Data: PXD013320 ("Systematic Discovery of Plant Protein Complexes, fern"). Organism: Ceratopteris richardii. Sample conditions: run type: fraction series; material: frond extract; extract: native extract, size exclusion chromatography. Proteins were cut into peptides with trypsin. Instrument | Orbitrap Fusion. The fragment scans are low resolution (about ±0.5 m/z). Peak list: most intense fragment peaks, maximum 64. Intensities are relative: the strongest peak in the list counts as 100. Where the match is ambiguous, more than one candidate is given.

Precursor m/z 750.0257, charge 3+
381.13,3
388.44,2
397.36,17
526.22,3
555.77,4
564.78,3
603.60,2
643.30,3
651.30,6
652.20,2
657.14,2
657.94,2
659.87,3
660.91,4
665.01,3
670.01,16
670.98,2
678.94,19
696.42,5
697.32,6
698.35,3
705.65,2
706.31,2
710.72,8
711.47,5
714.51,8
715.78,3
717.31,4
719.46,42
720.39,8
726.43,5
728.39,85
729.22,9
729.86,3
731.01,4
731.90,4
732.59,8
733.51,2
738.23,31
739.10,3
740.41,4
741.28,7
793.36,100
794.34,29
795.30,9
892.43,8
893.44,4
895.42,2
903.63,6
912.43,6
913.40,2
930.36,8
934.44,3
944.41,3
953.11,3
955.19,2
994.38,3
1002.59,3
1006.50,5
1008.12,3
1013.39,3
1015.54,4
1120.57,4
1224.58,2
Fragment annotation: 381.13 y3 +FSK, 696.42 y6 +DTV, 793.36 y7 +P, 397.36 y7^2, 892.43 y8 +V, 1006.50 y9 +N, 1120.57 y10 +N, 659.87 y12^2 +PT, 717.31 y13^2 +D, 953.11 y17^2, 1002.59 y18^2 +V, 930.36 b8, 564.78 b10^2 +PT, 678.94 b12^2 +NN, 728.39 b13^2 +V, 934.44 b17^2, 1008.12 b18^2 +F, 670.01 b12-H2O^2, 719.46 b13-H2O^2, 794.34 y7 iso1, 893.44 y8 iso1
Matches:
1) EDVVKEDDPTNNVPDTVFSK (confidence 99%)
Modified residues: none
Theoretical neutral mass: 2247.0543 Da
Error: +0.4 ppm
Intensity explained: 64%
Cleavages seen: 11 of 19
Species: Ceratopteris richardii
Neutral mass: 2247.055 Da
Residues whose order the peaks leave open: E1-D2, V4-D7, P9-T10, D15-V17, S19-K20